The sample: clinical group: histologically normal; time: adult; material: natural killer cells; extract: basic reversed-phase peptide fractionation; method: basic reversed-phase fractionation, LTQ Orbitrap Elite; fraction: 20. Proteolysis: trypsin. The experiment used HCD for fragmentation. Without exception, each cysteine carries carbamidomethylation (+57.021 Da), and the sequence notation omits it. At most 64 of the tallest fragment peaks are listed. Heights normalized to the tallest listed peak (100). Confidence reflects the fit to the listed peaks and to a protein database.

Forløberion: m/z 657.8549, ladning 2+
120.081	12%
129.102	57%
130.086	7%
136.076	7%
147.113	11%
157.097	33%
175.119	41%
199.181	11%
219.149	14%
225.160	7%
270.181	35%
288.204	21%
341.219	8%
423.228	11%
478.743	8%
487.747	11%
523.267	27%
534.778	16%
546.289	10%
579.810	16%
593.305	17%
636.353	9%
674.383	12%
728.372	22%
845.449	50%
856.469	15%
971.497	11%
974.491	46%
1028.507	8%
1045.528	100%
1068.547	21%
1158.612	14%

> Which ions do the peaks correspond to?
175.119: y1; 288.204: y2; 546.289: y4; 674.383: y5; 845.449: y7; 423.228: y7^2; 974.491: y8; 487.747: y8^2; 1045.528: y9; 523.267: y9^2; 1158.612: y10; 579.810: y10^2; 157.097: b1; 270.181: b2; 341.219: b3; 478.743: y8-H2O^2; 1028.507: y9-NH3; 129.102: a1

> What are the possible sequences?
[+43.0058]-LIAEGNKEELR
Assignment confidence: 0.99
Close rivals: -

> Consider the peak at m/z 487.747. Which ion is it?
m/z 487.747 represents y8^2, namely the last 8 residues (EGNKEELR), charge 2+.

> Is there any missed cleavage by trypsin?
missed=1; after K7.

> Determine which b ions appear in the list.
b1, b2 and b3.

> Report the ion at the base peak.
The signal at m/z 1045.528 is annotated y9: the last 9 residues (AEGNKEELR), charge 1+.